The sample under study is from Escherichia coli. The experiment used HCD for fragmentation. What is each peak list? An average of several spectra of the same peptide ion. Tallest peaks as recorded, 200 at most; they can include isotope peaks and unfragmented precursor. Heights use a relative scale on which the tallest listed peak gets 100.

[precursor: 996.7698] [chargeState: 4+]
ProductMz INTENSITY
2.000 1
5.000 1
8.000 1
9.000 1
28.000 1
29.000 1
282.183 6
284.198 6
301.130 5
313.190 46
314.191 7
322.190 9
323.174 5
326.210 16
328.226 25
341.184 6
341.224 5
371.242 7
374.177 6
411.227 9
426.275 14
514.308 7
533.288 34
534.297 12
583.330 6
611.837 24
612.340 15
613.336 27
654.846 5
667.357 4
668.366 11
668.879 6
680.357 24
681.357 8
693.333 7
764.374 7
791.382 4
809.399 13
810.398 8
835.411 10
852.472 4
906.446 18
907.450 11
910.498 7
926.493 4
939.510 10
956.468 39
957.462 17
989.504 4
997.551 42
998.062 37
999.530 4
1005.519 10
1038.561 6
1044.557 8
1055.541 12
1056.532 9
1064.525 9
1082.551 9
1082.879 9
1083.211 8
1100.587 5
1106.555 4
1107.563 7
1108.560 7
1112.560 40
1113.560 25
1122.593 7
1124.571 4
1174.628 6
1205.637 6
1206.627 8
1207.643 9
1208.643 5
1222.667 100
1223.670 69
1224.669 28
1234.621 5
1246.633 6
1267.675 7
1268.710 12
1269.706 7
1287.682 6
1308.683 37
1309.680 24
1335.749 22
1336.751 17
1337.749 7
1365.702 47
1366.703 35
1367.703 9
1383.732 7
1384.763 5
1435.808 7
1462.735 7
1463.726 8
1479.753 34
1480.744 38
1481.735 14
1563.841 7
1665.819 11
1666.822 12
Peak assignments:
y3 +PVR: 371.242
y7: 939.510
y8 +V: 1038.561
y10 +PS: 1222.667
y10^2: 611.837
y11 +L: 1335.749
y11^2: 668.366
y13 +EV: 1563.841
y15^3 +LA: 583.330
b3 +LAQ: 313.190
b4 +L: 426.275
y10-17: 1205.637
internal-PLA: 282.183
internal-LVA: 284.198
internal-QLV: 341.224
internal-PLAE: 411.227
b3+i: 314.191
y10^2+i: 612.340
y11^2+i: 668.879
y10-17+i: 1206.627
y10-17+2i: 1207.643
y10-17+3i: 1208.643
y10+i: 1223.670
y10+2i: 1224.669
y11+i: 1336.751
y11+2i: 1337.749
Assignment: LAQLVAMLAQFEQHIEDDSPLAEVLPSVYNKYPVR 90%
Formula: C181H283N45O54S; Share of listed intensity explained: 32%; Order not shown by the fragments: L1-Q3, V5-P20, L21-A22, E23-V24, P26-S27, Y29-Y32, P33-R35